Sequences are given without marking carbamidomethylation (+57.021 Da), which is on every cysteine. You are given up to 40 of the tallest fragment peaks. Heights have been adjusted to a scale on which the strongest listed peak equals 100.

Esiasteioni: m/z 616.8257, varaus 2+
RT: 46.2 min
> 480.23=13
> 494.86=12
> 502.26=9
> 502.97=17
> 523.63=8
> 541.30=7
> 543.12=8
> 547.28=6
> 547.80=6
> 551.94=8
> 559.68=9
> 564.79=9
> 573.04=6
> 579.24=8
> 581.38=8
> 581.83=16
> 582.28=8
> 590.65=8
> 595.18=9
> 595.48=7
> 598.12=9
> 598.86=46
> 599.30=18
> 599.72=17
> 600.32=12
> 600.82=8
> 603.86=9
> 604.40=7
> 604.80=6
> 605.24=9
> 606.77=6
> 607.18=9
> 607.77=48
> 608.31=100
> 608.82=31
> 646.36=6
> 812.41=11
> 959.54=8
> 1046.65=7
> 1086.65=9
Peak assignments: 480.23: y8++ | 604.40: b5-H2O | 605.24: b5-NH3 | 608.31: prec-H2O++ | 812.41: y7 | 959.54: y8 | 1046.65: y9 | 1086.65: b9
Likeliest peptide: WSFNSHTILK (90%)
Mods: none; Calculated mass: 1231.6350 Da; Precursor error: +1.5 ppm; Cleavages seen: 4 of 9; Neutral mass: 1231.637 Da

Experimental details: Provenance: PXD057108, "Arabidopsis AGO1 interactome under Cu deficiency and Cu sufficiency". Organism(s): Arabidopsis thaliana. Proteolytic enzyme: trypsin. The instrument in this experiment was Orbitrap Fusion; ions were fragmented by CID. Fragment tolerance: 0.5 m/z.